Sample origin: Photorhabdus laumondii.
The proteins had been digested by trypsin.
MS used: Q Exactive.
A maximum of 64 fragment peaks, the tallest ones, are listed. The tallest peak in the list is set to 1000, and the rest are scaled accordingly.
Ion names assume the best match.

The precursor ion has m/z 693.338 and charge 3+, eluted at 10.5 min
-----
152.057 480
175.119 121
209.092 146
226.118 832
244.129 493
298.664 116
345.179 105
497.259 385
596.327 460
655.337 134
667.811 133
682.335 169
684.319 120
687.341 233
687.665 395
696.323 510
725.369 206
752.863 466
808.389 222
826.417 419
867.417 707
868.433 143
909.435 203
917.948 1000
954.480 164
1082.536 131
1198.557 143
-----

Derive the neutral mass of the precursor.
By the relation M = (m/z − 1.00728) × 3, M is 2076.992 Da.

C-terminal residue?
R (arginine).

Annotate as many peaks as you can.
{"y1 +R": 175.119, "y4 +AHN": 497.259, "y5 +V": 596.327, "y5(2+)": 298.664, "y6 +E": 725.369, "y7 +T": 826.417, "y8 +Q": 954.480, "y9 +Q": 1082.536, "y11(2+) +HD": 667.811, "y12(2+) +G": 696.323, "y13(2+) +I": 752.863, "y15(2+) +TQ": 867.417, "y16(2+) +T": 917.948, "b2 +DK": 244.129, "b3 +T": 345.179, "y16-NH3(2+)": 909.435, "b2-H2O": 226.118, "precursor-NH3(3+)": 687.665}

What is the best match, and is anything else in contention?
DKTTQIGHDQQTEVAHNR 99%

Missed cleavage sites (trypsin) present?
No cut occurred after K2, so the count is 1.

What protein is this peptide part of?
Type VI secretion system tip protein VgrG (tssI, A0A6L9JL59), residues 505 to 522.

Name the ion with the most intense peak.
Peak m/z 917.948 -> y16(2+): the last 16 residues (TTQIGHDQQTEVAHNR), charge 2+.